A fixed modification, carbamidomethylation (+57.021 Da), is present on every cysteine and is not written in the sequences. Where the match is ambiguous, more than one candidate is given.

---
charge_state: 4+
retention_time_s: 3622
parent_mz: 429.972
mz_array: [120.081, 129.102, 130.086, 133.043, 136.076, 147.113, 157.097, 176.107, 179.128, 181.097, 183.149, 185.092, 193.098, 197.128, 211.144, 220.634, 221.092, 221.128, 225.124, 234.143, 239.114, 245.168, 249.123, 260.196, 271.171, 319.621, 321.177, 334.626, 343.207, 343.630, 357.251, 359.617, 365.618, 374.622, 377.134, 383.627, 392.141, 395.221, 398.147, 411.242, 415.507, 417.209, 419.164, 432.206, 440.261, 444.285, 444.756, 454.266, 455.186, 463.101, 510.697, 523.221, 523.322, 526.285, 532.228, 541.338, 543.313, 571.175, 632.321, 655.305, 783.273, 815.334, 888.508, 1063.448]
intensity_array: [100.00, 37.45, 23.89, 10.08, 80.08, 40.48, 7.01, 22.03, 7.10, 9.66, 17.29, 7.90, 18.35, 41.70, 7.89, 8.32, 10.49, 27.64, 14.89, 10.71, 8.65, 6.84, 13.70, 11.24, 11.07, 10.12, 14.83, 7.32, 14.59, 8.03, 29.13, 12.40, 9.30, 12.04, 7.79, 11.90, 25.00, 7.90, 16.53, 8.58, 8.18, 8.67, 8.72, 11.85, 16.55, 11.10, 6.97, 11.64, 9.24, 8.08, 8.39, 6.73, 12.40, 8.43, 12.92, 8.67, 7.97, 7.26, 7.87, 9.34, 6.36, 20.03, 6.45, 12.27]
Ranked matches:
- FTCTVTHTDLPSPLK	0.99
Modified residues: only the fixed ones; Molecular formula: C76H121N19O24S; Theoretical neutral mass: 1715.8553 Da; Explained intensity: 39%; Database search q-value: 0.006
Assignments:
120.081  immonium F
129.102  y1-H2O
130.086  y1-NH3
133.043  immonium C(cam)
147.113  y1
179.128  y3++
221.128  a2
249.123  b2
260.196  y2
271.171  y5++
357.251  y3
444.285  y4
455.186  int THTD
523.221  b9-H2O++
523.322  y5-H2O
532.228  b9++
541.338  y5
1063.448  b9

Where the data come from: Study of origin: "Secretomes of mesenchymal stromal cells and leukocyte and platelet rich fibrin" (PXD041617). The sample material stems from Homo sapiens. Recorded for this sample: material: L-PRF conditioned medium; extract: conditioned medium, 3 kDa ultrafiltration. The sample was digested using trypsin. Instrument used: LTQ Orbitrap Elite. Fragmentation used: HCD.